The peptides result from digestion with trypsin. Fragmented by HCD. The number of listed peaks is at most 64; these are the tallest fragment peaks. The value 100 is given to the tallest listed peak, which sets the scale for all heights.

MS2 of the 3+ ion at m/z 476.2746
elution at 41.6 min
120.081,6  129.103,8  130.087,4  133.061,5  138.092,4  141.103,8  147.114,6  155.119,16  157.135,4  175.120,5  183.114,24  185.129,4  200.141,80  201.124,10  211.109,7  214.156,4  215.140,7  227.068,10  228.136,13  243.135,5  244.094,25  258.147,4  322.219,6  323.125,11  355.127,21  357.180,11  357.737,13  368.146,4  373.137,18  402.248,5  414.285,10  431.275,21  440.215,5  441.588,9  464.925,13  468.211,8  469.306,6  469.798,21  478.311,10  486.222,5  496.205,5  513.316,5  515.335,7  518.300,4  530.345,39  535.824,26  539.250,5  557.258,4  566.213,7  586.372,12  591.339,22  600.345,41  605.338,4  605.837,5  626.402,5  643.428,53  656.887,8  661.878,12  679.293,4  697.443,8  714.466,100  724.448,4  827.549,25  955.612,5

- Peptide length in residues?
  Peptide length = 12 residues.

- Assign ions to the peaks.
  714.466 is y6; 200.141 is a2; 643.428 is y5; 600.345 is y10++; 530.345 is y4; 535.824 is y9++; 244.094 is int. DQ; 827.549 is y7; 591.339 is y10-H2O++; 355.127 is int. EDQ-H2O; 431.275 is y3; 469.798 is y8-NH3++; 373.137 is int. EDQ; 357.737 is y6++; 228.136 is b2; 357.180 is b3; 478.311 is y8++; 656.887 is y11++; 129.103 is y1-H2O; 697.443 is y6-NH3; 215.140 is int. LE-CO; 211.109 is b2-NH3; 322.219 is y5++; 147.114 is y1; 513.316 is y4-NH3; 955.612 is y8; 626.402 is y5-NH3; 243.135 is int. LE; 486.222 is int. LEDQ; 138.092 is y2++; 130.087 is y1-NH3; 185.129 is int. IA; 258.147 is y2-NH3; 157.135 is int. IA-CO

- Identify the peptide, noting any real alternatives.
  NLEDQIALVRQK
Assignment confidence: very high
Other contenders: -